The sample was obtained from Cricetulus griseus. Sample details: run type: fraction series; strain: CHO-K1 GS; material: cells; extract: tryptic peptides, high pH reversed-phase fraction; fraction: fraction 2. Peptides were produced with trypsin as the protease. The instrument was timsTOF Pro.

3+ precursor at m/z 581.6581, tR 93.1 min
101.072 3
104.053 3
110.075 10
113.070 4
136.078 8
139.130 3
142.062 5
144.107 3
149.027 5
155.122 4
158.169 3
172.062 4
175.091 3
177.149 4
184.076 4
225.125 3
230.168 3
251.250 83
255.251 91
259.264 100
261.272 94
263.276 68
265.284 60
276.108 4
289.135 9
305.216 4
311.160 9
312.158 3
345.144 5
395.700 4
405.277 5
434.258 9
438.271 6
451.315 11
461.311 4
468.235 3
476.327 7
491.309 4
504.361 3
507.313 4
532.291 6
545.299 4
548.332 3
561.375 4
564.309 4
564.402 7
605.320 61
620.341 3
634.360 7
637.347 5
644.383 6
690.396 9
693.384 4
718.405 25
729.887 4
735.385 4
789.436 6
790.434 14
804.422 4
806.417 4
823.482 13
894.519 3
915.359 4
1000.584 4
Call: [+304.2071]-QGDLAMSGDIK[+304.2071]
Assignment confidence: likely
Peak assignments:
605.320: b3
718.405: b4
823.482: y5
451.315: y1
564.402: y2
789.436: b5
405.277: a1
305.216: tag ion
101.072: Q immonium
104.053: M immonium